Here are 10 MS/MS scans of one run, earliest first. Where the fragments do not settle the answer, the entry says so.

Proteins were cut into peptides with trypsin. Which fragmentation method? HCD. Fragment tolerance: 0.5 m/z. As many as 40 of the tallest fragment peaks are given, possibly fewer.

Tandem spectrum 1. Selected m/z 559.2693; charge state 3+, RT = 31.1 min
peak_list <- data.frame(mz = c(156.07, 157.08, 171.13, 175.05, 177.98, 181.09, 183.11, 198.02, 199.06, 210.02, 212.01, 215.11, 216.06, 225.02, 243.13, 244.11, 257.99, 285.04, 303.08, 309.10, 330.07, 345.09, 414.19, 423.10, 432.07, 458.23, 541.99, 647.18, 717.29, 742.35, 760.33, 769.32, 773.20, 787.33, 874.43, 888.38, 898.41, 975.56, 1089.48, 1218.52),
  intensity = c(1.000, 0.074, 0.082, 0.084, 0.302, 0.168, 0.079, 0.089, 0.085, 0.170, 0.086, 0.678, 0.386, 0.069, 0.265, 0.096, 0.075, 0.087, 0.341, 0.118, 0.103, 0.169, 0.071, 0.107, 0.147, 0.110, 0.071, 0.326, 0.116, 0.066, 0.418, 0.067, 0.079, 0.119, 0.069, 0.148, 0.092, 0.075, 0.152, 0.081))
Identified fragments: y1+ +H (156.07) | y2+ +F (303.08) | y3+ +E (432.07) | y5+ +SQ (647.18) | y6+ +L (760.33) | y7+ +K (888.38) | y8+ +S (975.56) | y9+ +N (1089.48) | y10+ +E (1218.52) | y12++ +SQ (717.29) | b2+ +IE (243.13) | b3+ +S (330.07) | b4+ +Q (458.23) | y2-H2O+ (285.04) | y3-H2O+ (414.19) | y6-H2O+ (742.35) | b2-H2O+ (225.02) | b8-H2O+ (898.41) | a2+ (215.11)
ID: IESQENSKLSQEFH (confidence 0.99)
Mass error: +0.7 ppm

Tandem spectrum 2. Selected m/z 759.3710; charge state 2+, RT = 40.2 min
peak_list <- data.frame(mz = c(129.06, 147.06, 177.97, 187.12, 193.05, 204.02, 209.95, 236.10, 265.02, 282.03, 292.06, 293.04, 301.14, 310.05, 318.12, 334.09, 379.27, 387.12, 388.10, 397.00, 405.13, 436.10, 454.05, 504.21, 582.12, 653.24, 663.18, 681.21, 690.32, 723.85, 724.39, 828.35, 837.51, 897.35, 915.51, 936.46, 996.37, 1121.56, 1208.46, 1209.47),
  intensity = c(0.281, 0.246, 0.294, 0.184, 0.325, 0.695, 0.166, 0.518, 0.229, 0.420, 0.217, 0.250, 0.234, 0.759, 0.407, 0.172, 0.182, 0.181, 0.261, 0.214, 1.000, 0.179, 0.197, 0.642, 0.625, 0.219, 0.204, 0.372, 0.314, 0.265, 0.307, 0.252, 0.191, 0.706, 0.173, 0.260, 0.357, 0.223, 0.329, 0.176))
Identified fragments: y1+ +K (147.06) | y2+ +G (204.02) | y3+ +N (318.12) | y4+ +S (405.13) | y5+ +V (504.21) | y7+ +SV (690.32) | y8+ +F (837.51) | y9+ +V (936.46) | y11+ +GQ (1121.56) | y12+ +S (1208.46) | b2+ +[Carbamidomethyl]-DH (310.05) | b3+ +S (397.00) | b4+ +G (454.05) | b5+ +Q (582.12) | b6+ +V (681.21) | b7+ +F (828.35) | y1-H2O+ (129.06) | y2-NH3+ (187.12) | y3-NH3+ (301.14) | y4-H2O+ (387.12) | y4-NH3+ (388.10) | b2-H2O+ (292.06) | b2-NH3+ (293.04) | b4-H2O+ (436.10) | b6-H2O+ (663.18) | b8-H2O+ (897.35) | b9-H2O+ (996.37) | a2+ (282.03) | a6+ (653.24) | y12+ isotope (1209.47)
ID: [Carbamidomethyl]-DHSGQVFSVVSNGK (confidence 0.65); else DH[Carbamidomethyl]SGQVFSVVSNGK (confidence 0.10)

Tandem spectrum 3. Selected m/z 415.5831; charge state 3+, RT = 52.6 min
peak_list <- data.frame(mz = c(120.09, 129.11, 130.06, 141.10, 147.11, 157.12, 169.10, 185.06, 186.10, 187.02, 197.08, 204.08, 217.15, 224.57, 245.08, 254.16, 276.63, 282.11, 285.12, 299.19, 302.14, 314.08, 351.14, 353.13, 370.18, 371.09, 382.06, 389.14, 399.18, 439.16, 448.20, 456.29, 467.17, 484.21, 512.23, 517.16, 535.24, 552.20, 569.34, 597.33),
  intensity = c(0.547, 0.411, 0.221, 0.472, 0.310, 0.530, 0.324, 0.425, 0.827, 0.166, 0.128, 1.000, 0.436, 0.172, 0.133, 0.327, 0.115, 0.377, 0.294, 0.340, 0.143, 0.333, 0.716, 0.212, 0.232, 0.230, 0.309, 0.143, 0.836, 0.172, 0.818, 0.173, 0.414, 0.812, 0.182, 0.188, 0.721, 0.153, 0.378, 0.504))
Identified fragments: y1+ +K (147.11) | y2+ +G (204.08) | y3+ +F (351.14) | y4+ +P (448.20) | y4++ (224.57) | y5+ +S (535.24) | b3+ +[Carbamidomethyl]-IKA (370.18) | b4+ +N (484.21) | b5+ +L (597.33) | b7++ +LS (399.18) | b9-H2O++ (512.23) | a4+ (456.29) | y2-H2O+ or b3++ (186.10) | b2+ or b5++ (299.19) | Imm-F (120.09)
ID: [Carbamidomethyl]-IKANLLSPFGK (confidence 0.70)

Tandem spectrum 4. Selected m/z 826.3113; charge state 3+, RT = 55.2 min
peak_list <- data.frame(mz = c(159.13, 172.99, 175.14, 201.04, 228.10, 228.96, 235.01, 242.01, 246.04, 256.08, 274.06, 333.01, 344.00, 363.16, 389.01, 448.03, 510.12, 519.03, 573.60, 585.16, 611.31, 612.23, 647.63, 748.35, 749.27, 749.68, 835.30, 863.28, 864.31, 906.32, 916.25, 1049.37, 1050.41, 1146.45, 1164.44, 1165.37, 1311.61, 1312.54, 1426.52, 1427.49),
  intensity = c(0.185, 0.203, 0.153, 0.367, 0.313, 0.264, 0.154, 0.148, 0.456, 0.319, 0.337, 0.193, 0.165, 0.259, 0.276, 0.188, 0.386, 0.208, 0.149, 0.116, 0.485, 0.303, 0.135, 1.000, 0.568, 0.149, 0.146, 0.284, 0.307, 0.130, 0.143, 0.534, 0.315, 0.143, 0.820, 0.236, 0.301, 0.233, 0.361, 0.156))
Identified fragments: y1+ +R (175.14) | y3+ +ST (363.16) | y4+ +F (510.12) | y5+ +T (611.31) | y6+ +H (748.35) | y7+ +D (863.28) | y8+ +W (1049.37) | y9+ +D (1164.44) | y10+ +F (1311.61) | y11+ +D (1426.52) | y12++ +A (749.68) | y14++ +GD (835.30) | b2+ +[Carbamidomethyl]-SE (274.06) | b3+ +D (389.01) | y9-H2O+ (1146.45) | y15-H2O++ (906.32) | a2+ (246.04) | b2-H2O+ or y4++ (256.08) | Imm-W (159.13) | y8+ isotope (1050.41) | y9+ isotope (1165.37) | y10+ isotope (1312.54) | y11+ isotope (1427.49)
ID: [Carbamidomethyl]-SEDGSDC[Carbamidomethyl]GDADFDWDHTFSTR (confidence 0.65); else SE[Carbamidomethyl]DGSDC[Carbamidomethyl]GDADFDWDHTFSTR (confidence 0.05)

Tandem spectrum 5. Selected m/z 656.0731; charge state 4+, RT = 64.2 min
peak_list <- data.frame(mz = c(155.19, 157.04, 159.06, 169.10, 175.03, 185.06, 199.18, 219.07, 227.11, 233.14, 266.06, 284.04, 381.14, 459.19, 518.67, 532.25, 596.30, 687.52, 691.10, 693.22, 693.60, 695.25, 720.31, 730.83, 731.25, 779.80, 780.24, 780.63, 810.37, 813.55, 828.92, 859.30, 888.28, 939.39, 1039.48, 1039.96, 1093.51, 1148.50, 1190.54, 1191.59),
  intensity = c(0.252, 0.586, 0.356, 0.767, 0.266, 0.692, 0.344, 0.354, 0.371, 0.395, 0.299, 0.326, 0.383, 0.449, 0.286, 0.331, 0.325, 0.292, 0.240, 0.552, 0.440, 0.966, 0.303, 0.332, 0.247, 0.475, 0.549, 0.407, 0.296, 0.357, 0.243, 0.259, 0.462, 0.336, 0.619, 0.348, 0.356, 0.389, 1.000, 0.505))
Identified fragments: y1+ +R (175.03) | y4+ +PLF (532.25) | y5+ +Y (695.25) | y6+ +D (810.37) | y7+ +E (939.39) | y8++ +P (518.67) | y9+ +G (1093.51) | y10+ +P (1190.54) | y12+++ +GK (459.19) | y17++ (1039.48) | y17+++ (693.60) | y18+++ +L (731.25) | y19+++ +F (780.24) | b2+ +SP (185.06) | b3+ +V (284.04) | b3-H2O+ (266.06) | a2+ or y1-H2O+ (157.04) | y10+ isotope (1191.59)
ID: SPVFLYEDH[Carbamidomethyl]TGKPGPEDYPLFR (confidence 0.40); else SPVFLYED[Carbamidomethyl]HTGKPGPEDYPLFR (confidence 0.10); else SPVFLYE[Carbamidomethyl]DHTGKPGPEDYPLFR (confidence 0.10); else SPVFLYEDHTGK[Carbamidomethyl]PGPEDYPLFR (confidence 0.10)

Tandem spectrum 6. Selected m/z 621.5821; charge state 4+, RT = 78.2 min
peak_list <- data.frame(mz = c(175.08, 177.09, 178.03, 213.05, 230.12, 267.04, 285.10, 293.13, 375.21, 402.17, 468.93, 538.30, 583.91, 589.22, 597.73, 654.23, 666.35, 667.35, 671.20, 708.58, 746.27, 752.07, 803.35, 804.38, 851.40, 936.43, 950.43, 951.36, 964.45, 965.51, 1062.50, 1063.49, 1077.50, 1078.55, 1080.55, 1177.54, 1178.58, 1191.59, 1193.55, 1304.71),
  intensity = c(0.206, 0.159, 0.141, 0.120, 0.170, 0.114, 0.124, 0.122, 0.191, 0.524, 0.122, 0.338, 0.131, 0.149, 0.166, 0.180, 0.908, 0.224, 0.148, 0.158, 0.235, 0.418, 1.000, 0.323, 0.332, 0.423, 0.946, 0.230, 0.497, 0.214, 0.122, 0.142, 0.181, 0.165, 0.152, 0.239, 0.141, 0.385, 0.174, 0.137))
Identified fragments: y1+ +R (175.08) | y3+ +SI (375.21) | y4+ +Y (538.30) | y5+ +Q (666.35) | y6+ +H (803.35) | y6++ (402.17) | y7+ +F (950.43) | y8+ +I (1063.49) | y9+ +N (1177.54) | y18+++ (752.07) | y19++ +K (1191.59) | b2+ +TK (230.12) | b9+ (1080.55) | b10+ +I (1193.55) | b10++ (597.73) | b11++ +I (654.23) | b2-NH3+ (213.05) | b16-H2O++ (964.45) | y9++ or b10-NH3++ (589.22) | y5+ isotope (667.35) | y6+ isotope (804.38) | y7+ isotope (951.36) | y9+ isotope (1178.58)
ID: TKLEDH[Carbamidomethyl]LEGIINIFHQYSIR (confidence 0.40); else TKLED[Carbamidomethyl]HLEGIINIFHQYSIR (confidence 0.10); else TKLEDHLE[Carbamidomethyl]GIINIFHQYSIR (confidence 0.10); else TKLE[Carbamidomethyl]DHLEGIINIFHQYSIR (confidence 0.10)

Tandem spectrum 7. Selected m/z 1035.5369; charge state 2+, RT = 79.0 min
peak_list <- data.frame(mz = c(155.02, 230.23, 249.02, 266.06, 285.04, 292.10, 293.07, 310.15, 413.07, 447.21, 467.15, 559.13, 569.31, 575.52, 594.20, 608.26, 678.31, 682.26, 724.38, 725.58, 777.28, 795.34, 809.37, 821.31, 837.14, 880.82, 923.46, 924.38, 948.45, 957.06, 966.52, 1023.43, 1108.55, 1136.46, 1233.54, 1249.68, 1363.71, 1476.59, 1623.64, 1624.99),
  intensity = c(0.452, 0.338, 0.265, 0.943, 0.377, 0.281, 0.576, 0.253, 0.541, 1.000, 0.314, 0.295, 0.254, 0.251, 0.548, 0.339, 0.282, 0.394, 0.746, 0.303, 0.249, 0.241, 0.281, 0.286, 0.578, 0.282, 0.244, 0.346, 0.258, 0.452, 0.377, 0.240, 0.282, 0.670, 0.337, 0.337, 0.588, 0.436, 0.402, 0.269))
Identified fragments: y2+ +QY (310.15) | y3+ +H (447.21) | y4+ +F (594.20) | y6+ +NI (821.31) | y10+ (1233.54) | b2+ +TK (230.23) | b6+ (724.38) | b7+ +L (837.14) | b8+ +E (966.52) | b9+ +G (1023.43) | b10+ +I (1136.46) | b11+ +I (1249.68) | b12+ +N (1363.71) | b12++ (682.26) | b13+ +I (1476.59) | b14+ +F (1623.64) | b15++ +H (880.82) | y2-H2O+ (292.10) | b5-H2O+ (569.31) | b8-H2O+ (948.45) | a5+ (559.13) | a7+ (809.37) | a10+ (1108.55) | b6+ isotope (725.58)
ID: TKLEDHLEGIINIFHQY (confidence 0.99)
Mass error: +0.5 ppm

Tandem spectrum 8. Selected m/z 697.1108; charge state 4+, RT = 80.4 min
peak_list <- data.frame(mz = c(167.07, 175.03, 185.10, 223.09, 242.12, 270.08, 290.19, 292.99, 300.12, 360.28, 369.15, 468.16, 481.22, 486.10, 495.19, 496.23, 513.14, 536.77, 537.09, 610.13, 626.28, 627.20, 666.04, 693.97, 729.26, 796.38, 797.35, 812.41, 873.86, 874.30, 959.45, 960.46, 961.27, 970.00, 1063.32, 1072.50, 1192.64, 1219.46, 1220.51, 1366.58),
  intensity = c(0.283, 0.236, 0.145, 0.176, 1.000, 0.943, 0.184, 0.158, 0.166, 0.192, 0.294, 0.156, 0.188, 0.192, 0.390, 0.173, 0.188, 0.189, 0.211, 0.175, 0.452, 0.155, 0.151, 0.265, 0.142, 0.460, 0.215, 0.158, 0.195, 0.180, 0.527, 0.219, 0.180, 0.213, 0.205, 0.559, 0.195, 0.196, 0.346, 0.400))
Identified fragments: y1+ +R (175.03) | y3+ +GK (360.28) | y7+ (796.38) | y8+ +Y (959.45) | y9+ +L (1072.50) | y9++ (536.77) | y10+ +F (1219.46) | y11+ +F (1366.58) | y14++ +SYE (873.86) | b2+ +[Carbamidomethyl]-VL (270.08) | b3+ +V (369.15) | b3++ (185.10) | b5+ +SG (513.14) | b5-H2O+ (495.19) | a2+ (242.12) | y5+ or b6+ (626.28) | b5-H2O+ isotope (496.23) | y7+ isotope (797.35) | y8+ isotope (960.46)
ID: [Carbamidomethyl]-VLVSGLEPSTSYEFFLYGLHEGKR (confidence 0.75)

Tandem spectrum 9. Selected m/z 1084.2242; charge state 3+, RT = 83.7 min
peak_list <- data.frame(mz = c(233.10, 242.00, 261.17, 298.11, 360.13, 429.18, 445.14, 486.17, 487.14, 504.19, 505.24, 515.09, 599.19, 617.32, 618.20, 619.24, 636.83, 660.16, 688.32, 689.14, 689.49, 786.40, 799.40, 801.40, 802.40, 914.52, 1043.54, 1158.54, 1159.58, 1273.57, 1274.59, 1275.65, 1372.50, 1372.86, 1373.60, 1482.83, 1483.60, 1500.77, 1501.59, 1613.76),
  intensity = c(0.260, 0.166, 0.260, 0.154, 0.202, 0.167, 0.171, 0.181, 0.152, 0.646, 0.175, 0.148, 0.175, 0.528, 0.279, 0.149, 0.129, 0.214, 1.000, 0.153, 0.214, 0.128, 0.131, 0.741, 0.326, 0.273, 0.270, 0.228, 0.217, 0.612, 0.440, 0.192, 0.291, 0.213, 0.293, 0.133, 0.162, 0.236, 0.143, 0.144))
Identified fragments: y4+ (504.19) | y5+ +I (617.32) | y6+ +A (688.32) | y7+ +I (801.40) | y8+ +I (914.52) | y9+ +E (1043.54) | y10+ +D (1158.54) | y11+ +D (1273.57) | y13+ +QV (1500.77) | y14+ +L (1613.76) | b2+ +IF (261.17) | b3+ +V (360.13) | b13++ (636.83) | b26++ (1372.86) | y4-H2O+ (486.17) | y5-H2O+ (599.19) | y13-NH3+ (1483.60) | a2+ (233.10) | y4+ isotope (505.24) | y5+ isotope (618.20) | y6+ isotope (689.14) | y7+ isotope (802.40) | y11+ isotope (1274.59) | y13+ isotope (1501.59)
ID: IFVASIEAGSPAEFSQLQVDDEIIAINNTR picked at isotope +3 (confidence 0.90)

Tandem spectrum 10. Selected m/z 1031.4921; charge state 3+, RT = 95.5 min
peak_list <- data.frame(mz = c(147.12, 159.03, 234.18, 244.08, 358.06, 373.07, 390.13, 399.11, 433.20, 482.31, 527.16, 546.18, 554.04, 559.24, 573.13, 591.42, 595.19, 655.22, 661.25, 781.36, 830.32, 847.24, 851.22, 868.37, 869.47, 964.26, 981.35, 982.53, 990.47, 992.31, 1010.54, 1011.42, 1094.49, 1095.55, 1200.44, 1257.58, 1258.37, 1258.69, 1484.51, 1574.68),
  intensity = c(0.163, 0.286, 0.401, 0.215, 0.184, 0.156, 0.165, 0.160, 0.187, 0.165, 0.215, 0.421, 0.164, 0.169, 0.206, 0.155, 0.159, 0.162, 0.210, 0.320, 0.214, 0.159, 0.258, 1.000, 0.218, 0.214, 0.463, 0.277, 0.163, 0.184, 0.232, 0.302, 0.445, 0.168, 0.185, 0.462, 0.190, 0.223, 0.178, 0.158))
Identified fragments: y1+ +K (147.12) | y6+ (781.36) | y7+ +S (868.37) | y8+ +L (981.35) | y9+ +L (1094.49) | y10+ +Y (1257.58) | b4+ (433.20) | b5+ +I (546.18) | b6+ +D (661.25) | b8+ +GE (847.24) | b9+ +Y (1010.54) | b11++ +WL (655.22) | y7-NH3+ (851.22) | b2-H2O+ (244.08) | b8-NH3+ (830.32) | b9-H2O+ (992.31) | a2+ (234.18) | Imm-W (159.03) | y7+ isotope (869.47) | y8+ isotope (982.53) | y9+ isotope (1095.55)
ID: [Carbamidomethyl]-GFGNIDGEYWLGLENIYLLSNQDNYK (confidence 0.35)